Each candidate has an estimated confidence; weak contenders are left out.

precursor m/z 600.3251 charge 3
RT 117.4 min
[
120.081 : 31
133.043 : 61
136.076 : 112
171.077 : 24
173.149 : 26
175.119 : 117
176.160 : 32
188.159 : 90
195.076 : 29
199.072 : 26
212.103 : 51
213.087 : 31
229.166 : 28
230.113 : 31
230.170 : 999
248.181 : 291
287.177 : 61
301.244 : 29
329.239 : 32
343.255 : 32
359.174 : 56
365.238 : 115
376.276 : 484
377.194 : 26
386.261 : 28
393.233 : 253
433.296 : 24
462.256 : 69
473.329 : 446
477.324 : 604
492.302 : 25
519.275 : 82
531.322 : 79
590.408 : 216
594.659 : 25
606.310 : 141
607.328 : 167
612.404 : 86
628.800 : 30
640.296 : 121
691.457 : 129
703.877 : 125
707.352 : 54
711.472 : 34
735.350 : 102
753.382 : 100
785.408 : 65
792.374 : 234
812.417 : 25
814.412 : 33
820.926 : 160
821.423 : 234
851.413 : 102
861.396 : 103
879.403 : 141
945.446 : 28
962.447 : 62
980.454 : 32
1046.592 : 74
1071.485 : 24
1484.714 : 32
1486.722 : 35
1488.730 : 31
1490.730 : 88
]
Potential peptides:
1) (tmt)-YSC(cam)LC(cam)SAVRPK(tmt) (90%)
Formula: C72[13C]8H133N19[15N]2O21S2; Theoretical neutral mass: 1797.9635 Da; Error: -5.6 ppm; Cleavages seen: 6 of 10; Source protein: E3 ubiquitin-protein ligase TRIM32 (TRIM32, Q13049); Neutral mass: 1797.953 Da; Order not fixed by the main ion series: S2-C3, C5-A7, V8-R9
Peak labels:
- 230.170: tag ion
- 376.276: y1
- 473.329: y2
- 393.233: b1
- 703.877: y10 2+
- 640.296: b3
- 365.238: a1
- 136.076: Y immonium
- 753.382: b4
- 612.404: y3-NH3
- 1046.592: y7
- 462.256: b2-H2O
- 133.043: C(cam) immonium
- 711.472: y4-NH3
- 594.659: precursor-NH3 3+
- 1071.485: b7

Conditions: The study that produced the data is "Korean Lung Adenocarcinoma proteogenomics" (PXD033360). Sample source (organism): Homo sapiens. Conditions of this sample: material: lung tissue; clinical group: never-smoker lung adenocarcinoma without EGFR or ALK alteration; extract: tryptic peptides, high-pH reversed-phase fraction, global proteome; fraction: 17. Digestion protease: trypsin. Which instrument and fragmentation? Q Exactive and HCD.